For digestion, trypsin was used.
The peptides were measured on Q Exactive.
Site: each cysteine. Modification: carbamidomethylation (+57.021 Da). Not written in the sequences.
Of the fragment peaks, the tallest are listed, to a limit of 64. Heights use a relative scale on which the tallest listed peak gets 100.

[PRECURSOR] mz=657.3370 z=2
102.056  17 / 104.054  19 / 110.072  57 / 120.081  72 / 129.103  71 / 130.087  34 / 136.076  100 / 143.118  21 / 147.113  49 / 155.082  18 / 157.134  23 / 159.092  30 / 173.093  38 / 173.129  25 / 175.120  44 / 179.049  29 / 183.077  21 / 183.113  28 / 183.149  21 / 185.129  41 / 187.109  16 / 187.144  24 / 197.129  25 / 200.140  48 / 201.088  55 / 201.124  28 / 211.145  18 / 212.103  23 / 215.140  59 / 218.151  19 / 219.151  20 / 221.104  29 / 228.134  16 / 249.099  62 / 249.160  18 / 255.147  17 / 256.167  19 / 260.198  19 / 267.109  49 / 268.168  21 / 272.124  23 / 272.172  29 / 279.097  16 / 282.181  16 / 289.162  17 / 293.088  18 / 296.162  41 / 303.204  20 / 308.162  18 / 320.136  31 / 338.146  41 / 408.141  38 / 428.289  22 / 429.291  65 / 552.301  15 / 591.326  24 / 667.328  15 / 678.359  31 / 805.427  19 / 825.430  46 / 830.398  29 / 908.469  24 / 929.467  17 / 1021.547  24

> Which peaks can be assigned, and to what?
a1 (102.056), y1-H2O (129.103), y1-NH3 (130.087), imm(Y) (136.076), y1 (147.113), a2 (173.093), b2-H2O (183.077), b2 (201.088), internal-ALA (256.167), y2 (260.198), b3-H2O (296.162), internal-YDE (408.141), y4 (552.301), y5 (667.328), y6 (830.398), y7 (929.467)

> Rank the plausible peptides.
#1 EALAVYDEYLK - 99%

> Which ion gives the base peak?
The peak at m/z 136.076 comes from imm(Y), that is, the immonium ion of tyrosine.

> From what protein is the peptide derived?
Polyadenylate-binding protein, cytoplasmic and nuclear (pabp-1, Q7S6N6), residues 724 to 734.

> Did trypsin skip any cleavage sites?
The peptide contains none.